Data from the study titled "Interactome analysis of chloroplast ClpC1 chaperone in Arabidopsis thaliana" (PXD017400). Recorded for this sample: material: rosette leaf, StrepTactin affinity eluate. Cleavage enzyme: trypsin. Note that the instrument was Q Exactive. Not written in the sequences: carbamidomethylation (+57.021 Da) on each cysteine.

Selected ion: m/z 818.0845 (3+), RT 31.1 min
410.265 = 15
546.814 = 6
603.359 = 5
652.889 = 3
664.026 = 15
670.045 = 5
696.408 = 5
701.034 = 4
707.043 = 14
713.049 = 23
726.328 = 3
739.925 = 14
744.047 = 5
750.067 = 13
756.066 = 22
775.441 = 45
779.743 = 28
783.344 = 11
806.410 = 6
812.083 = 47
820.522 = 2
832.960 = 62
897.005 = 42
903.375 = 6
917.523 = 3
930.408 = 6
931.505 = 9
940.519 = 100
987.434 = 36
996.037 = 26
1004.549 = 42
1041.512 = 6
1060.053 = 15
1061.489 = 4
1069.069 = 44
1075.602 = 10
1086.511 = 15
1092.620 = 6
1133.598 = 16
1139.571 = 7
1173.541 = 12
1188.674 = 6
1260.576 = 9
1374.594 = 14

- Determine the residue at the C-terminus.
  R (arginine).

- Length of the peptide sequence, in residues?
  Length: 22 residues.

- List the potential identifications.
  1) DAEEQSKDASSVLGTDIVLYRR, probability 99%

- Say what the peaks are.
  410.27 (y6++) | 546.81 (y9++) | 603.36 (y10++) | 652.89 (y11++) | 696.41 (y12++) | 713.05 (y19+++) | 739.93 (y13++) | 756.07 (y20+++) | 775.44 (y14++) | 779.74 (y21+++) | 812.08 (prec-H2O+++) | 832.96 (y15++) | 897.01 (y16++) | 903.38 (b8) | 917.52 (y7-NH3) | 931.51 (y17-H2O++) | 940.52 (y17++) | 996.04 (y18-NH3++) | 1004.55 (y18++) | 1069.07 (y19++) | 1075.60 (y9-NH3) | 1092.62 (y9) | 1133.60 (y20++) | 1139.57 (b21++) | 1188.67 (y10-NH3)